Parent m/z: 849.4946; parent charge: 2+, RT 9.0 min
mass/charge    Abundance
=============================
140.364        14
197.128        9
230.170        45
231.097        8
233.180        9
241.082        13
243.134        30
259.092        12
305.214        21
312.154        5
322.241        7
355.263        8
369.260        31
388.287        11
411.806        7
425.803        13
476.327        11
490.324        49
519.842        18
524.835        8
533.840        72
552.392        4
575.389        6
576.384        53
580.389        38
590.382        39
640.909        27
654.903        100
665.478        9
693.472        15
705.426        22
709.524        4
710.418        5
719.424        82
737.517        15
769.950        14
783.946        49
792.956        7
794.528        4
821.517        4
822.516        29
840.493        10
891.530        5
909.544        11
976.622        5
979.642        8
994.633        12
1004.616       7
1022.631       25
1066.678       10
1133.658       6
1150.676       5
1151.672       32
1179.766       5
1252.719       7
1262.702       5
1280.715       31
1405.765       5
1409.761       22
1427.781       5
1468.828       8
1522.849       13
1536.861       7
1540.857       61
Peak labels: y2-H2O+ at 243.134; intact tag at 305.214; b4-H2O++ at 524.835; b4++ at 533.840; b5++ at 590.382; b6++ at 654.903; a1+ at 709.524; b7-H2O++ at 710.418; b7++ at 719.424; b1+ at 737.517; b8++ at 783.946; precursor-H2O++ at 840.493; b3+ at 979.642; b4+ at 1066.678; b5+ at 1179.766
Best match: (tmtpro)-K(tmtpro)IESLEEEI (99%)
Modified residues: a TMTpro tag on the N-terminus and a TMTpro tag on K1; Theoretical neutral mass: 1696.9744 Da; Mass error: +0.1 ppm; Bonds covered: 7 of 8; Protein: Glial fibrillary acidic protein (GFAP, P14136); Organism: Homo sapiens; Cleavage: one end was not made by the enzyme; Residues the ladder does not order: I2-E3

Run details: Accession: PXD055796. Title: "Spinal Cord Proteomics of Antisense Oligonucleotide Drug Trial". The sample comes from Homo sapiens. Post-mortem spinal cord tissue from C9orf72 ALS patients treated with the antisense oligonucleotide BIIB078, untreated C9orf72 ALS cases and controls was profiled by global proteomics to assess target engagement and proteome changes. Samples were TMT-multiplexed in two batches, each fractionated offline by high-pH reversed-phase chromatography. The sample: run type: fraction series; material: spinal cord tissue; extract: high-pH reversed-phase peptide fraction; fraction: 58. The enzyme used for digestion was trypsin. Which instrument and fragmentation? Orbitrap Astral and HCD.